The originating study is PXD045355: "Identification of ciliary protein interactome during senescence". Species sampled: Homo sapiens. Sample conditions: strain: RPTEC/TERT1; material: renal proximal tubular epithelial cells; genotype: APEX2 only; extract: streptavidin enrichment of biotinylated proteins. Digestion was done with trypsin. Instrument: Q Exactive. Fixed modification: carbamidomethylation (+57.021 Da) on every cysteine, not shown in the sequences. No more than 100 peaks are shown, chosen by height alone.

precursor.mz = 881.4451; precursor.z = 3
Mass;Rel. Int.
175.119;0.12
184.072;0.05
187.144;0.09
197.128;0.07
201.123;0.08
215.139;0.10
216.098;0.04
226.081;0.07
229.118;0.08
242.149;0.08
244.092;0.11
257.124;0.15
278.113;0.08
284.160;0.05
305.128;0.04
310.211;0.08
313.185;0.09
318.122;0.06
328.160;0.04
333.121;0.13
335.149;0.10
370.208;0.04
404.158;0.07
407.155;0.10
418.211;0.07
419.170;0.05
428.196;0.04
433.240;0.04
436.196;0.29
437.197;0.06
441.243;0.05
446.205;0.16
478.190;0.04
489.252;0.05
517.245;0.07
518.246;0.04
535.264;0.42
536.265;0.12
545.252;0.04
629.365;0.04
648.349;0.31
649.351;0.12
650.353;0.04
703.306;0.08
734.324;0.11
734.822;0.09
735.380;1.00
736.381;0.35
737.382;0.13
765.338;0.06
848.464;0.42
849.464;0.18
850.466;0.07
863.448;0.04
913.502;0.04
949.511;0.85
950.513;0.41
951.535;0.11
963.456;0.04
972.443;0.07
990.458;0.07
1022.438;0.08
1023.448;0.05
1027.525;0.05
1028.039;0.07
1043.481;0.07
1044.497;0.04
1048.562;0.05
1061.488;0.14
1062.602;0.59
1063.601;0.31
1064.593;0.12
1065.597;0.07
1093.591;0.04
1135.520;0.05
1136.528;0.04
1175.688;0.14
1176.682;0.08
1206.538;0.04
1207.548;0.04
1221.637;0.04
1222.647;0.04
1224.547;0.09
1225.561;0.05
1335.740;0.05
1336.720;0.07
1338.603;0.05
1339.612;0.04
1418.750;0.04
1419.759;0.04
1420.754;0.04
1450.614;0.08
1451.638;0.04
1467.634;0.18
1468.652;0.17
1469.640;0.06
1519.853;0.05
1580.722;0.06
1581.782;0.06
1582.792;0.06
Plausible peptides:
1. GSGMIAGESSLAYNEIITISLVTCR - 99%
Elemental formula: C112H188N30O39S2
Calculated mass: 2641.3091 Da
Mass error: +1.6 ppm
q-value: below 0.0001
Protein match: Acetyl-CoA carboxylase 1 (ACACA, Q13085)
Neutral mass: 2641.313 Da
Residues whose order the peaks leave open: G1-M4, G7-E8, S9-L11
Identified fragments: y1 175.119, b3-H2O 184.072, internal-IT-CO 187.144, internal-IT-H2O 197.128, internal-SL 201.123, internal-IT 215.139, internal-NE-CO 216.098, internal-NE-H2O 226.081, internal-IAG 242.149, internal-NE 244.092, internal-YN 278.113, a4 305.128, y2-NH3 318.122, b4 333.121, y2 335.149, internal-YNE 407.155, a5 418.211, y3-NH3 419.170, b5-H2O 428.196, y3 436.196, y3+i 437.197, b5 446.205, internal-AYNE 478.190, a6 489.252, b6 517.245, b6+i 518.246, y4 535.264, y4+i 536.265, y5 648.349, y5+i 649.351, y5+2i 650.353, b8 703.306, y6 735.380, y6+i 736.381, y6+2i 737.382, y7 848.464, y7+i 849.464, y7+2i 850.466, y8 949.511, y8+i 950.513, b11-H2O 972.443, b11 990.458, b12-H2O 1043.481, b12 1061.488, y9 1062.602, y9+i 1063.601, y10 1175.688, y10+i 1176.682, b13-H2O 1206.538, b13-H2O+i 1207.548, b13 1224.547, b14 1338.603, b14+i 1339.612, y12 1418.750, y12+i 1419.759, y12+2i 1420.754, b15-NH3 1450.614, b15 1467.634, b16 1580.722